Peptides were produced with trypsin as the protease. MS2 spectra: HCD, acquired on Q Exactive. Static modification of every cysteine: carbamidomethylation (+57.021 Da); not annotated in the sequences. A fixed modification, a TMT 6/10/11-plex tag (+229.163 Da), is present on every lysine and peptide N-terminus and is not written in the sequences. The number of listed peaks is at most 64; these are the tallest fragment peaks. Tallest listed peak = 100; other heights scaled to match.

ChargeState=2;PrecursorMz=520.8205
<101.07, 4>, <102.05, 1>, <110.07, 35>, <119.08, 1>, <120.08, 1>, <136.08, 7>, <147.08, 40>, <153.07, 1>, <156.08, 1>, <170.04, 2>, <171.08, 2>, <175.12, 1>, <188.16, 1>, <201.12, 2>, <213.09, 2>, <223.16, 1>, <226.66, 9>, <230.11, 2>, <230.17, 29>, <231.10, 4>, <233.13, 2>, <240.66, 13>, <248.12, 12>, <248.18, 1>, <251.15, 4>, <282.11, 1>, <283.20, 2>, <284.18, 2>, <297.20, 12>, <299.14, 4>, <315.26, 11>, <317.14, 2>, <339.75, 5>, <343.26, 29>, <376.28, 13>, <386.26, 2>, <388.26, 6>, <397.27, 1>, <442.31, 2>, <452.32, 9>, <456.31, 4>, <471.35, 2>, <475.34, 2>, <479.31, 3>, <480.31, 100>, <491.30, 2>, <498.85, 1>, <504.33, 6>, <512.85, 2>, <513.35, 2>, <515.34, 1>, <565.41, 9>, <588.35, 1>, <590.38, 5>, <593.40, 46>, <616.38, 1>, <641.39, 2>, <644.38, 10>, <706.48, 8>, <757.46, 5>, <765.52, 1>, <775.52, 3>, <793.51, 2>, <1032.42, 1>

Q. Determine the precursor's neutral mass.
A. It is 1039.626 Da, since (m/z − 1.00728) × 2 gives that value.

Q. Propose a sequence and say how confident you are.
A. IHLISTQ (confidence 98%)

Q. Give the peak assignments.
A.
480.31 → b2
593.40 → b3
147.08 → y1
110.07 → immonium H
343.26 → b1
230.17 → whole tag
248.12 → y2
315.26 → a1
452.32 → a2
565.41 → a3
706.48 → b4
388.26 → b5-H2O++
101.07 → immonium Q
231.10 → y2-NH3
251.15 → int(HL)
230.11 → y2-H2O
201.12 → int(IS)
317.14 → y3-H2O
223.16 → int(HL-CO)
397.27 → b5++

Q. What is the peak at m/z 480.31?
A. m/z 480.31, ion b2, the first 2 residues (IH), charge 1+.

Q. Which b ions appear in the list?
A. b1, b2, b3, b4 and b5.

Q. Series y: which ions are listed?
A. y1 and y2.

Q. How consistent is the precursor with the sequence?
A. The computed m/z is 520.8187; the error is therefore +3.4 ppm.